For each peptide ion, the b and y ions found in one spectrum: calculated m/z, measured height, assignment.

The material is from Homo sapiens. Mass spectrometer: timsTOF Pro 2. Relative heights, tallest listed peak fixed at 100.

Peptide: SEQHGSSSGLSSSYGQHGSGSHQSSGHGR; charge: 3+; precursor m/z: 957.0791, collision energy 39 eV
(1194.519;66) = y25^2
(1178.992;97) = b24^2
(1122.492;100) = y23^2
(959.402;51) = b20^2
(952.434;97) = y9
(950.407;86) = y19^2
(800.317;47) = b8
(728.343;66) = y7
(713.285;47) = b7
(513.253;49) = y5
(482.199;78) = b4

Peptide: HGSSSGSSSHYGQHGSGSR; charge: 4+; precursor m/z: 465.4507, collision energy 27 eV
(948.428;61) = y9
(789.338;80) = y16^2
(785.365;20) = y8
(774.301;60) = b9
(745.822;97) = y15^2
(728.343;28) = y7
(702.306;68) = y14^2
(687.269;51) = b8
(673.795;32) = y13^2
(630.255;81) = b13^2
(600.285;27) = y6
(566.226;58) = b12^2
(543.247;40) = y10^2
(463.226;100) = y5
(406.204;9) = y4
(319.172;56) = y3

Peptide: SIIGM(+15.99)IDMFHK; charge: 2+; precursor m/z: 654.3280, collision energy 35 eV
(1161.543;4) = b10
(1107.533;54) = y9
(994.448;100) = y8
(937.427;32) = y7
(877.416;19) = b8
(790.392;33) = y6
(746.375;21) = b7
(677.308;65) = y5
(631.348;22) = b6
(562.281;29) = y4
(518.264;10) = b5
(431.240;26) = y3
(371.229;39) = b4
(314.207;24) = b3
(284.172;55) = y2

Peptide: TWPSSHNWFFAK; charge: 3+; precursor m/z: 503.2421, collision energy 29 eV
(1123.532;14) = y9
(1036.500;66) = y8
(949.468;100) = y7
(812.409;13) = y6
(698.366;12) = y5
(681.307;83) = b11^2
(610.796;69) = y10^2
(562.270;99) = y9^2
(512.287;52) = y4
(365.218;83) = y3
(288.134;42) = b2